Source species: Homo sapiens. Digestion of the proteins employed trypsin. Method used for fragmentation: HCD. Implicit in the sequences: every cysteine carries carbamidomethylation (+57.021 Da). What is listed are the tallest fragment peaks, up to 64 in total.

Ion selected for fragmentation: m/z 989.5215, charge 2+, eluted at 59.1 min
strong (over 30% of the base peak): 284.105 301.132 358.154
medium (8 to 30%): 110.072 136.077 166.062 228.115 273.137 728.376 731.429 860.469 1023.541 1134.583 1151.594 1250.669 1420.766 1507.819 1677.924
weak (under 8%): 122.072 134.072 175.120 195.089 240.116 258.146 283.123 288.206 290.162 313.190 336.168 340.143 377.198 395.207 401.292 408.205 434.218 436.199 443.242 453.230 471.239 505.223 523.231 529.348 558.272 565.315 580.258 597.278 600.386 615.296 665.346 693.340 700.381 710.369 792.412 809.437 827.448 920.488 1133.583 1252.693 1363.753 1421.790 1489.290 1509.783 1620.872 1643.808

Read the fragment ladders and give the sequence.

The uncharged mass of the precursor at m/z 989.5215 (2+) is 1977.028 Da.

y ladder, read from the C-terminal end, beginning with water plus a proton (19.018):
y1 175.120: +156.102 = R
y2 288.206: +113.086 = L/I
y3 401.292: +113.086 = L/I
y4 529.348: +128.056 = Q
y5 600.386: +71.038 = A
y6 731.429: +131.043 = M
y7 860.469: +129.040 = possibly E
y8 1023.541: +163.072 = Y
y9 1151.594: +128.053 = Q
y10 1250.669: +99.075 = V
y11 1363.753: +113.084 = L/I
y12 1420.766: +57.013 = G
y14 1620.872: +200.106 = a mass that would fit L/I + S, or T + V
Subtract the last y ion from the whole peptide (MH+): 357.16 = a gap that this step does not resolve

With a proton (1.007) as the starting point, the b ladder from the N-terminus reads:
b2 301.132: +300.125 = a mass that would fit H + Y, or N + W
b3 358.154: +57.022 = G
b4 471.239: +113.085 = L/I
b5 558.272: +87.033 = S
b6 615.296: +57.024 = G
b7 728.376: +113.080 = L/I
b8 827.448: +99.072 = V

Combined: {300.125}GLSGLVQY{129.040}MAQLLR. These steps give only the mass of each gap. L = Leu or Ile.

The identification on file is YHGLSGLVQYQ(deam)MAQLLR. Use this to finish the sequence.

YH weighs 300.122, for the gap of 300.125.
Q(deam) weighs 129.043, for the gap of 129.040.
Peptide mass: 1977.014 Da (calculated).

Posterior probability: 0.99
Marked peaks: 301.13: b2, 358.15: b3, 110.07: imm H, 1151.59: y9, 273.14: a2, 1250.67: y10, 1023.54: y8, 1507.82: y13, 1677.92: y15, 731.43: y6, 1134.58: y9-17, 728.38: b7, 860.47: y7, 136.08: imm Y, 1420.77: y12, 443.24: a4, 195.09: HG internal, 600.39: y5, 340.14: b3-18, 175.12: y1, 700.38: a7, 827.45: b8, 471.24: b4, 615.30: b6, 558.27: b5, 1620.87: y14, 529.35: y4, 258.15: GLS internal, 809.44: b8-18, 401.29: y3, 597.28: b6-18, 710.37: b7-18, 313.19: AQL internal, 1363.75: y11, 288.21: y2, 453.23: b4-18, 395.21: HGLS internal, 283.12: b2-18